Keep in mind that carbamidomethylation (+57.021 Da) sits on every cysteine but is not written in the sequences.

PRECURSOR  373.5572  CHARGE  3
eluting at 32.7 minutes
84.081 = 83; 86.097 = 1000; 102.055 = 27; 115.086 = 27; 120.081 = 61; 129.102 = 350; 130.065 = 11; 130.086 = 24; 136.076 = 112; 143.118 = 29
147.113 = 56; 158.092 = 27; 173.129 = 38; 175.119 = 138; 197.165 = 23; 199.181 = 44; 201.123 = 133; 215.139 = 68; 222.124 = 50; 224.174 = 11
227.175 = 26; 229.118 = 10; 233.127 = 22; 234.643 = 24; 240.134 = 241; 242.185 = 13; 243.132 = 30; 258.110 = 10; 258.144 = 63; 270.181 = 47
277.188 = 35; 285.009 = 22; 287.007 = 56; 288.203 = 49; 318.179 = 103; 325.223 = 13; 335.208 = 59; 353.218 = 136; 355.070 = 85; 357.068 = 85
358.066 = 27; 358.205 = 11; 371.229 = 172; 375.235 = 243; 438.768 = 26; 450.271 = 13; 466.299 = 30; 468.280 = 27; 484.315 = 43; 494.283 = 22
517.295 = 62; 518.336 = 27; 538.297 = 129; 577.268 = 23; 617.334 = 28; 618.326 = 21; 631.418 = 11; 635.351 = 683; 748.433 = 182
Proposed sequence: IEKLPYSIR - 0.99
Theoretical neutral mass: 1117.6495 Da
Explained intensity: 74%
Bonds covered: 7 of 8
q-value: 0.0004
Peak labels: 84.081 Imm-K-NH3, 86.097 Imm-L/I, 102.055 Imm-E, 136.076 Imm-Y, 158.092 y1-NH3, 173.129 SI-CO internal, 175.119 y1, 201.123 SI internal, 215.139 a2, 240.134 EK-H2O internal, 242.185 KL internal, 243.132 b2, 258.144 EK internal, 288.203 y2, 318.179 y5(2+), 353.218 b3-H2O, 358.205 y3-NH3, 371.229 b3, 375.235 y3, 438.768 y7(2+), 466.299 b4-H2O, 468.280 EKLP internal, 484.315 b4, 494.283 y8-H2O(2+), 538.297 y4, 617.334 y5-H2O, 618.326 y5-NH3, 635.351 y5, 748.433 y6

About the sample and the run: Digest: trypsin. MS/MS acquired on Q Exactive HF.